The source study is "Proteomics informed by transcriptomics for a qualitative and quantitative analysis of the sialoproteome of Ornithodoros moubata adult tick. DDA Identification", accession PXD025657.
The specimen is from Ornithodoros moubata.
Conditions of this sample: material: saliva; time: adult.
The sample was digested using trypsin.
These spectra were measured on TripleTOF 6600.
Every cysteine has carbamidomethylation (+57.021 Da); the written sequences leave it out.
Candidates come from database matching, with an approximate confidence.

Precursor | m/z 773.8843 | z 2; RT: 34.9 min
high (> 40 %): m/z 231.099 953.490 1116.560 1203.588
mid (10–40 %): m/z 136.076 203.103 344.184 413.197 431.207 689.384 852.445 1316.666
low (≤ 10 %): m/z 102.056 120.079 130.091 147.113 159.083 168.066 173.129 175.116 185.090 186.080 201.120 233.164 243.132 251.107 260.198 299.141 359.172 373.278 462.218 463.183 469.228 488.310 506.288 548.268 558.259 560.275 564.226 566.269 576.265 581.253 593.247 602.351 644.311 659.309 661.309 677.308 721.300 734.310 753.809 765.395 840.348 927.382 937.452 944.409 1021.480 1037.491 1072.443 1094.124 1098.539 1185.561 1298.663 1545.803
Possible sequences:
1. TELSYTYSNDLLK, 0.99
Theoretical neutral mass: 1545.7563 Da
Precursor mass error: -1.4 ppm
Matched intensity: 75%
Backbone bonds with an ion: 11 of 12
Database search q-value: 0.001
Precursor neutral mass: 1545.754 Da
Order not shown by the fragments: T1-E2
Fragment matches:
147.113: y1
260.198: y2
373.278: y3
488.310: y4
602.351: y5
689.384: y6
852.445: y7
953.490: y8
1116.560: y9
1203.588: y10
1316.666: y11
231.099: b2
344.184: b3
431.207: b4
1098.539: y9-18
1185.561: y10-18
1298.663: y11-18
413.197: b4-18
576.265: b5-18
677.308: b6-18
203.103: a2
243.132: EL internal
102.056: imm. E
136.076: imm. Y